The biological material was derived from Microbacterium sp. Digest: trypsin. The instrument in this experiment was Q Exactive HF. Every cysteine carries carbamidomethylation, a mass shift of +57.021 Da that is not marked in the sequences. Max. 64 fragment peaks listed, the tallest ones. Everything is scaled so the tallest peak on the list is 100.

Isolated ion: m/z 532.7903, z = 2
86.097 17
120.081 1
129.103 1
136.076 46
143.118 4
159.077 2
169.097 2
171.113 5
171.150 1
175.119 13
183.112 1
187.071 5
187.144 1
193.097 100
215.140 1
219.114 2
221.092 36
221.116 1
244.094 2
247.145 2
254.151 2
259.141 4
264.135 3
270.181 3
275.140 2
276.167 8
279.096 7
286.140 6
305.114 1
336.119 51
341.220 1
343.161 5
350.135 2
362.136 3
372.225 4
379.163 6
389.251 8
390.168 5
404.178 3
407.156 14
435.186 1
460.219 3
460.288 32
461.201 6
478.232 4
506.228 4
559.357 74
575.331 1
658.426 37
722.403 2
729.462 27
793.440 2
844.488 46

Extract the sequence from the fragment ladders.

The precursor's neutral mass is 1063.566 Da, given m/z 532.7903 and charge 2+.

We read the y series from the C-terminus, starting from water plus a proton (19.018):
y1 175.119: +156.101 = R
y2 276.167: +101.048 = T
y3 389.251: +113.084 = L/I
y4 460.288: +71.037 = A
y5 559.357: +99.069 = V
y6 658.426: +99.069 = V
y7 729.462: +71.036 = A
y8 844.488: +115.026 = D
From: last y ion; to: whole peptide (MH+); difference: 220.09 = a mass that would fit G + Y

b ladder, read from the N-terminal end, beginning with a proton (1.007):
b2 221.092: +220.085 = a mass that would fit G + Y
b3 336.119: +115.027 = D
b4 407.156: +71.037 = A
b5 506.228: +99.072 = V

Sequence with mass gaps: [gap 220.085]DAVVALTR. Read L as L or I.

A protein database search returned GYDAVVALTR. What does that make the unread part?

- GY: calculated 220.085, observed 220.085
Calculated mass 1063.566 Da; observed 1063.566 Da.

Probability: 99%
Peak assignments:
- y1, 175.12
- y2, 276.17
- y3, 389.25
- y4, 460.29
- y5, 559.36
- y6, 658.43
- y7, 729.46
- y8, 844.49
- b2, 221.09
- b3, 336.12
- b4, 407.16
- b5, 506.23
- y2-NH3, 259.14
- y3-NH3, 372.23
- a2, 193.10
- a4, 379.16
- a5, 478.23
- internal AV-CO, 143.12
- internal DA-CO, 159.08
- internal AV, 171.11
- internal DA, 187.07
- internal LT-CO, 187.14
- internal LT, 215.14
- internal AVV, 270.18
- internal YD, 279.10
- internal DAV, 286.14
- internal AVVA, 341.22
- internal YDA, 350.14
- immonium L/I, 86.10
- immonium Y, 136.08